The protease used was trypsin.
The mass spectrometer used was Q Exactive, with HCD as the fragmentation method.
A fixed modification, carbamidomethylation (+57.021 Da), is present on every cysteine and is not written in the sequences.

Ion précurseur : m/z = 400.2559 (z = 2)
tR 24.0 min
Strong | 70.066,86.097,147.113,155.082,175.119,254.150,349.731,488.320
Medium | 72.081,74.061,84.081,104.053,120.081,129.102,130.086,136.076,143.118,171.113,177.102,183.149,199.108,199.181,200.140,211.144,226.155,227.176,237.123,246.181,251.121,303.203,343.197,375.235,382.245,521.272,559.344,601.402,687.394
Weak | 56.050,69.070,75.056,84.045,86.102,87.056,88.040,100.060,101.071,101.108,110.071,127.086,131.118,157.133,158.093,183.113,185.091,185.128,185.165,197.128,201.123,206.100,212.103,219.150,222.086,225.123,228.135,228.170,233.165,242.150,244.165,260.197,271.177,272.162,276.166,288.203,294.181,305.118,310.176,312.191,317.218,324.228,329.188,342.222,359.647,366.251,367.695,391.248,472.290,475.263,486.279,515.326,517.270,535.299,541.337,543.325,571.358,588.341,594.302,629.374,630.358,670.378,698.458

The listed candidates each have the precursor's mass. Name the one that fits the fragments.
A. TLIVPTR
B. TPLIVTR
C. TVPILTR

Candidate B, TPLIVTR.

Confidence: very strong
Peak annotations:
70.066 → imm(P)
72.081 → imm(V)
74.061 → a1
86.097 → imm(L/I)
158.093 → y1-NH3
171.113 → a2
175.119 → y1
183.113 → int VT-H2O
183.149 → int PL-CO
199.108 → b2
199.181 → int LI-CO
201.123 → int VT
211.144 → int PL
227.176 → int LI
276.166 → y2
294.181 → b3-H2O
312.191 → b3
324.228 → int PLI
349.731 → y6++
375.235 → y3
391.248 → precursor-H2O++
488.320 → y4
601.402 → y5
698.458 → y6